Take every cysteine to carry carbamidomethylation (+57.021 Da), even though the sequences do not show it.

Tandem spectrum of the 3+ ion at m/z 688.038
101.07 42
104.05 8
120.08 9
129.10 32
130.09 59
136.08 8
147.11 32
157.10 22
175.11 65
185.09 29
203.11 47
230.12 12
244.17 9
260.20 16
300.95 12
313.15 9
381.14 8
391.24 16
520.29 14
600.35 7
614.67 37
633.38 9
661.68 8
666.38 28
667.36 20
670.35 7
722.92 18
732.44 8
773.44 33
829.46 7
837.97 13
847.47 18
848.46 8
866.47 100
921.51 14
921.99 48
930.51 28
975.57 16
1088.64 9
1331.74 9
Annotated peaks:
- Q immonium, 101.07
- M immonium, 104.05
- y1-H2O, 129.10
- y1-NH3, 130.09
- y1, 147.11
- a2, 175.11
- b2-H2O, 185.09
- b2, 203.11
- internal-TQ, 230.12
- y2, 260.20
- b3-H2O, 313.15
- y3, 391.24
- y4, 520.29
- y10-NH3++, 600.35
- y5, 633.38
- y11++, 666.38
- y12++, 722.92
- y6, 732.44
- y13++, 773.44
- y7-H2O, 829.46
- y14++, 837.97
- y7, 847.47
- y15++, 866.47
- y16-NH3++, 921.99
- y16++, 930.51
- y8, 975.57
- y11, 1331.74
Interpretation: TTQGETIDQLKDVIEMIK (prob. 0.99)
Bond coverage: 14 of 17 | Protein match: Thymidylate synthase (thyA, A0AAW9JVE3)

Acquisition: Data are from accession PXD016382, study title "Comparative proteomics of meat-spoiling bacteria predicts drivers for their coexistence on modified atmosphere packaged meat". Recorded for this sample: material: bacterial cells; medium: meat simulation medium; time: exponential growth phase. The enzyme used for digestion was trypsin. Tandem mass spectra were obtained on Q Exactive HF-X by means of HCD fragmentation.